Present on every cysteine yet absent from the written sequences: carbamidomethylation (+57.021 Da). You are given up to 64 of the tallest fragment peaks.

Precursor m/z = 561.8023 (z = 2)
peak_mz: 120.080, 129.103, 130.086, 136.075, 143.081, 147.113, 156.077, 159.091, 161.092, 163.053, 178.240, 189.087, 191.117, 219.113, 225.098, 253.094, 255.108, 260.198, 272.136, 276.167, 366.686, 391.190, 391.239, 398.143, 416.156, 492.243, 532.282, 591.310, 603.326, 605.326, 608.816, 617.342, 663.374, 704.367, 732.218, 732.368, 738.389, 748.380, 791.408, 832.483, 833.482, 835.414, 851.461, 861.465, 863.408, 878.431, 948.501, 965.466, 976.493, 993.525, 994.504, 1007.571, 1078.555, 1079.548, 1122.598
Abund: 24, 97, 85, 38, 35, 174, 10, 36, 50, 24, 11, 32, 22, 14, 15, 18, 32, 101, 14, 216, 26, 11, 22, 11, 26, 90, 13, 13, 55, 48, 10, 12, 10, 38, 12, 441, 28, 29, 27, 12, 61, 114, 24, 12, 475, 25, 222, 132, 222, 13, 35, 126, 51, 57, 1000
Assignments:
147.11	y1
260.20	y2
391.24	y3
591.31	y5
738.39	y6
851.46	y7
1007.57	y8
272.14	b2
532.28	b4
603.33	b5
732.37	b6
366.69	b6 2+
863.41	b7
976.49	b8
129.10	y1-H2O
130.09	y1-NH3
255.11	b2-NH3
835.41	a7
948.50	a8
1122.60	parent
191.12	FA-CO internal
219.11	FA internal
120.08	Imm-F
Peptide call: DRLFAEMLK
ID confidence: 99%
PTMs: none; Chemical formula: C50H83N13O14S; Backbone bonds with an ion: 8 of 8; Organism: Trichoplusia ni; Residues whose order the peaks leave open: none

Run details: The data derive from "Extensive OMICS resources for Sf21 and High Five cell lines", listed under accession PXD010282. Species in the dataset: Spodoptera frugiperda and Trichoplusia ni. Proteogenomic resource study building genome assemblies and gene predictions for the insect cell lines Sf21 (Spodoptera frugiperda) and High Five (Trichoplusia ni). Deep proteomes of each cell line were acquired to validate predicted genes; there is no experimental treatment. Sample conditions: strain: High Five; material: cells; extract: tryptic peptides, high pH reversed-phase prefractionated; method: MaxQuant Andromeda peak list, HCD FTMS. Digest: trypsin. Processing: isotope clusters collapsed and converted to charge 1; other peaks left as measured.